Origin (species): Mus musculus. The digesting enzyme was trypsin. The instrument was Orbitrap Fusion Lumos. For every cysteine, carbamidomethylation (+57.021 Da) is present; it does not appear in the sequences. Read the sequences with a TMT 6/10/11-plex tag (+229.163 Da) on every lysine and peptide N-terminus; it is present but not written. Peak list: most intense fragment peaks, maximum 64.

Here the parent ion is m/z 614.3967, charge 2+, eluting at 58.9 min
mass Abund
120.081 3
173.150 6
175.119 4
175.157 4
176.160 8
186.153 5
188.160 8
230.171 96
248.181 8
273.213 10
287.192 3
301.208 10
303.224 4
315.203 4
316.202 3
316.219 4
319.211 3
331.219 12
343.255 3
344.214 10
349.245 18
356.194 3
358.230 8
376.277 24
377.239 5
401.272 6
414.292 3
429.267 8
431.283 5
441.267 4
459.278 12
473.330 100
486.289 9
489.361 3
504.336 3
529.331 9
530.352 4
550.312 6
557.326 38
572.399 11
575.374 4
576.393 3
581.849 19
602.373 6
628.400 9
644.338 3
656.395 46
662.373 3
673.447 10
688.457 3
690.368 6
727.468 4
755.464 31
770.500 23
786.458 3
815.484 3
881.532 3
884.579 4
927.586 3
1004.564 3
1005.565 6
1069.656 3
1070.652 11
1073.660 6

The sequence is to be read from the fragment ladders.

The precursor's neutral mass is 1226.779 Da, given m/z 614.3967 and charge 2+.

Starting from water plus a proton (19.018), the y series reads from the C-terminus:
y1 376.277: +357.259 = K(+229.16)
y2 473.330: +97.053 = P
y3 572.399: +99.069 = V
y? 927.586: +355.187 = a gap of unknown composition
From the last y ion up to MH+: 300.20 = A with the terminal +229.16

Starting from a proton (1.007), the b series reads from the N-terminus:
b1 301.208: +300.201 = A with the terminal +229.16
b2 358.230: +57.022 = G
b3 429.267: +71.037 = A
b4 486.289: +57.022 = G
b5 557.326: +71.037 = A
b6 656.395: +99.069 = V
b7 755.464: +99.069 = V
Gap between the last b ion and the whole peptide (MH+, less water): 454.31 = a gap, perhaps K(+229.16) + P

Spectrum assigned to AGAGAVVPK (calc. 1226.775 Da).

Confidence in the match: 0.99
Labelled peaks: 230.171 intact tag, 273.213 a_1, 301.208 b_1, 358.230 b_2, 376.277 y_1, 401.272 a_3, 429.267 b_3, 473.330 y_2, 486.289 b_4, 529.331 a_5, 557.326 b_5, 572.399 y_3, 628.400 a_6, 656.395 b_6, 727.468 a_7, 755.464 b_7, 927.586 y_8